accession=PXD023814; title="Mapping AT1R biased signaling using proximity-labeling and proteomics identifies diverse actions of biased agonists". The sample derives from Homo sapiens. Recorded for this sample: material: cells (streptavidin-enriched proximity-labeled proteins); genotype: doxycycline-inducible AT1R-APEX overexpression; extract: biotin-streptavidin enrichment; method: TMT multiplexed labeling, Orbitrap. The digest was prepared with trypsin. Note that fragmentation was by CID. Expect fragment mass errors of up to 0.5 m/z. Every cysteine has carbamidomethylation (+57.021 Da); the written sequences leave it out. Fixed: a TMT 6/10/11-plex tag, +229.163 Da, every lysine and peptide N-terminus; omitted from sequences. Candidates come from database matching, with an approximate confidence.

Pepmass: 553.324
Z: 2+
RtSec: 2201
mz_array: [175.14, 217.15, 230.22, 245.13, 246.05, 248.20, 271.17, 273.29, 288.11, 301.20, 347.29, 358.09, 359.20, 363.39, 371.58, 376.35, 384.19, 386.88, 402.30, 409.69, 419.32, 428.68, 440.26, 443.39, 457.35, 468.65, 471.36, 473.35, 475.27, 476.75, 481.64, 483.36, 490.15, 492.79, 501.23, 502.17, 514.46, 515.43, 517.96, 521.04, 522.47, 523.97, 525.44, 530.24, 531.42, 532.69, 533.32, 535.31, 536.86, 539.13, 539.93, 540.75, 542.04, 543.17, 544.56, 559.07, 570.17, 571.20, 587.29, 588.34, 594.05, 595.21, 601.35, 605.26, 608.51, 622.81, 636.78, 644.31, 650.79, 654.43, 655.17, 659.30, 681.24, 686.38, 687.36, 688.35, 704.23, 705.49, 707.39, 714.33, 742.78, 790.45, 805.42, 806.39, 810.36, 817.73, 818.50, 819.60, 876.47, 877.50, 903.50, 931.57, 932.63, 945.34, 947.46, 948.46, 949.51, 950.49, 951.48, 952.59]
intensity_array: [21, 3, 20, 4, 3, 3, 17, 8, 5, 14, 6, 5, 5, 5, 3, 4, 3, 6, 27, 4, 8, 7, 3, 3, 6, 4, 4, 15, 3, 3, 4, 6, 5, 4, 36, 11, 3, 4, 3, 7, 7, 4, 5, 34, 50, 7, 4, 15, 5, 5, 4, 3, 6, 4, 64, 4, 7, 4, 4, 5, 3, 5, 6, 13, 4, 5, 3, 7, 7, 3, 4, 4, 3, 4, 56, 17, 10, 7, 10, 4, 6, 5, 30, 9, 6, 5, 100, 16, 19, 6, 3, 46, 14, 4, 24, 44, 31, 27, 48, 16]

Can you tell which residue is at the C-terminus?
That is arginine (R).

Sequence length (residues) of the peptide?
Its length is 7 residues.

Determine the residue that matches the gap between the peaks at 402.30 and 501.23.
Gap: 98.93 | Match: valine (V) | Residue mass: 99.07

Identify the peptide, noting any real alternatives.
ATVWMLR
Certainty: secure
Runners-up: none

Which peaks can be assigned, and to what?
y(1) at 175.14, y(2) at 288.11, y(3) at 419.32, y(4) at 605.26, y(6) at 805.42, b(1) at 301.20, b(2) at 402.30, b(3) at 501.23, b(4) at 687.36, b(5) at 818.50, b(6) at 931.57, y(2)-NH3 at 271.17, y(4)-NH3 at 588.34, b(2)-H2O at 384.19, b(3)-H2O at 483.36, a(1) at 273.29, a(3) at 473.35, parent-H2O(2+) at 544.56, b(3) iso1 at 502.17, b(4) iso1 at 688.35, y(6) iso1 at 806.39, b(5) iso1 at 819.60, b(6) iso1 at 932.63

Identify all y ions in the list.
y1, y2, y3, y4 and y6.